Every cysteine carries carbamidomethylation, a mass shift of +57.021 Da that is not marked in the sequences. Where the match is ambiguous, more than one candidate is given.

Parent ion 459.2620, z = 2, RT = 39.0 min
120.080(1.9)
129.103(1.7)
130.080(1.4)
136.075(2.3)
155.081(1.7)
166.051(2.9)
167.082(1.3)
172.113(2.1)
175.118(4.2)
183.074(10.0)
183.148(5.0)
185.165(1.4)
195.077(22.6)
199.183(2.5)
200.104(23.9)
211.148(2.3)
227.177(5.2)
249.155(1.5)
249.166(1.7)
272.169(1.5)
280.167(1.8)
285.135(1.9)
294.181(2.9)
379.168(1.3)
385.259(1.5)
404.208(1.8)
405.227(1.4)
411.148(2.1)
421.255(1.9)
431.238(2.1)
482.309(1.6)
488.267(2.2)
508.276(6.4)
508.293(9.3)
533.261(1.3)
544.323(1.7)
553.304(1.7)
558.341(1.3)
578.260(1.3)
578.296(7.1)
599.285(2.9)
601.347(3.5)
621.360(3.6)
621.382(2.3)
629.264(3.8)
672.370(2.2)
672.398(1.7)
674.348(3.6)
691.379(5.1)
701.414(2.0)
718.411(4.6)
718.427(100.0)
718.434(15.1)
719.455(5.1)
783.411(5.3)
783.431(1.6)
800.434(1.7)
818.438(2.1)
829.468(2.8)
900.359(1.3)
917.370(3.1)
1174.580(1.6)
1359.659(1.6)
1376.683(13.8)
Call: AQPLSVFR (98%)
Monoisotopic mass: 916.5131 Da; Mass error: -3.9 ppm; Matched intensity: 46%; Bond coverage: 5 of 7; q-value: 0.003; Neutral mass: 916.509 Da; Specificity: one end was not made by the enzyme; Order taken from the database: A1-Q2, V6-F7
Fragment matches: imm F at 120.080 | y1 at 175.118 | b2-17 at 183.074 | b2 at 200.104 | y3 at 421.255 | y4 at 508.293 | y5 at 621.382 | y6 at 718.427 | y7-17 at 829.468

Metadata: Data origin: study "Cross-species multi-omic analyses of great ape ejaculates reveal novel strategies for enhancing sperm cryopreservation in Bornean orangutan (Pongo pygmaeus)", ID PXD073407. Organisms in this study: Pan troglodytes and Pongo pygmaeus. Conditions of this sample: material: seminal plasma. Proteins were subjected to digestion with trypsin. For these measurements the instrument was Orbitrap Fusion.